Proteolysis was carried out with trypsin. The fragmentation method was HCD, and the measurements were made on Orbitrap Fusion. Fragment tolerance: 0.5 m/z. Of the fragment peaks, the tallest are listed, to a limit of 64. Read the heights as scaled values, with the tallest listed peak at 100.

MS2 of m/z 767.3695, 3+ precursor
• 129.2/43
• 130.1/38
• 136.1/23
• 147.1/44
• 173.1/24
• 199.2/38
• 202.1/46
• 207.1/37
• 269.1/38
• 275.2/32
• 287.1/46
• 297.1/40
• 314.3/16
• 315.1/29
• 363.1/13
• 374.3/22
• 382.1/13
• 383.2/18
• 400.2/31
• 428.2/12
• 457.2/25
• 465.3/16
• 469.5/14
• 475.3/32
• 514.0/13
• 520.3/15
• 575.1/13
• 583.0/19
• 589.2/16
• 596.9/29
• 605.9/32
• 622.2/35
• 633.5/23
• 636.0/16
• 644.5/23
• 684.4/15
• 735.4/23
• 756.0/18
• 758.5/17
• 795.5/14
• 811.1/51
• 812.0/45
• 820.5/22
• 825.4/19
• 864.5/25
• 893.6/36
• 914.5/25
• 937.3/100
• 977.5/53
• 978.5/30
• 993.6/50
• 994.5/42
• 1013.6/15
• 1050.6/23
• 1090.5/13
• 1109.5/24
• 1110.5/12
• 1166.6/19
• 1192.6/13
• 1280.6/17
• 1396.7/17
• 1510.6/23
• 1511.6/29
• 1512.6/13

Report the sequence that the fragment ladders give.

The precursor sits at m/z 767.3695 with charge 3+, so the neutral mass is 2299.087 Da.

The y series is read from the C-terminus and starts from water plus a proton (19.018):
y1 147.1: +128.1 = K/Q
y2 275.2: +128.1 = K/Q
y3 374.3: +99.1 = V
y4 475.3: +101.0 = T
y5 622.2: +146.9 = F
y6 735.4: +113.2 = L/I
y7 864.5: +129.1 = E
y8 993.6: +129.1 = E
y9 1050.6: +57.0 = G
y11 1280.6: +230.0 = a mass that would fit D + D, or E + T, or M + V
y13 1510.6: +230.0 = a mass that would fit D + D, or E + T, or M + V
From the last y ion up to MH+: 789.5 = an unread stretch

The b-ion series, read from the N-terminus, with a start of 1.007 (one proton):
b 202.1: +201.1 = a mass that would fit N + S
b 315.1: +113.0 = L/I
b 428.2: +113.1 = L/I

The complement of y 1510.6 lies 362.3 from b 428.2: an unread stretch

Combined: {201.1}LL{362.3}{230.0}{230.0}GEELFTV(K/Q)(K/Q). These steps give only the mass of each gap. L stands for leucine or isoleucine, which have the same mass.

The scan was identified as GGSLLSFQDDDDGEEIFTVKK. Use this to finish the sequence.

GGS accounts for the 201.1 gap (calc. 201.075).
SFQ accounts for the 362.3 gap (calc. 362.159).
DD accounts for the 230.0 gap (calc. 230.054).
DD accounts for the 230.0 gap (calc. 230.054).
Its calculated mass is 2299.086 Da, and the precursor gives 2299.087.

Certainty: almost certain, 99%
Annotated peaks: 147.1 [y_1] | 275.2 [y_2] | 374.3 [y_3] | 475.3 [y_4] | 622.2 [y_5] | 735.4 [y_6] | 864.5 [y_7] | 993.6 [y_8] | 1050.6 [y_9] | 1280.6 [y_11] | 1510.6 [y_13] | 756.0 [y_13^2] | 893.6 [y_15^2] | 937.3 [y_16^2] | 202.1 [b_3] | 315.1 [b_4] | 428.2 [b_5] | 1013.6 [b_19^2] | 129.2 [y_1-H2O] | 457.2 [y_4-H2O] | 297.1 [b_4-H2O] | 287.1 [a_4] | 400.2 [a_5]